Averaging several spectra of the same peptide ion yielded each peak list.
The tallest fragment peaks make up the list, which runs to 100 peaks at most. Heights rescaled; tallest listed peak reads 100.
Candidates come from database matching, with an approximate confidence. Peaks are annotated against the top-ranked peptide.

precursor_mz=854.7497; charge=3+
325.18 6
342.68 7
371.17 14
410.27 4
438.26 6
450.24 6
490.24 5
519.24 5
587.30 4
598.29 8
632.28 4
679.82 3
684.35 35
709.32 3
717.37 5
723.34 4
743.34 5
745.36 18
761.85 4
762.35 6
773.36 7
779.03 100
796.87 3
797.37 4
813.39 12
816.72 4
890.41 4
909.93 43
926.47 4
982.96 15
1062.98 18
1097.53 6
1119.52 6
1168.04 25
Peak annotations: 450.24 is y4, 587.30 is y5, 684.35 is y6, 342.68 is y6++, 813.39 is y7, 926.47 is y8, 1097.53 is y10, 679.82 is y12++, 723.34 is y13++, 796.87 is y14++, 982.96 is y17++, 1062.98 is y18++, 1119.52 is y19++, 1168.04 is y20++, 779.03 is y20+++, 816.72 is y21+++, 325.18 is b4, 438.26 is b5, 598.29 is b6, 745.36 is b7, 410.27 is a5, 717.37 is a7, 371.17 is internal PIC[Carbamidomethyl], 743.34 is internal PIC[Carbamidomethyl]FPQ, 797.37 is y14++ iso1
Rank 1: GGIPIC[Carbamidomethyl]FPQFSNFGNLEPHGFAR (very high)
Molecular formula: C118H168N32O31S | Calculated mass: 2561.2274 Da | Bond coverage: 15 of 22 | Residues whose order the peaks leave open: P8-Q9, N12-F13, G14-N15, G20-R23

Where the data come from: The sample originates from Zea mays. Acquired with CID fragmentation.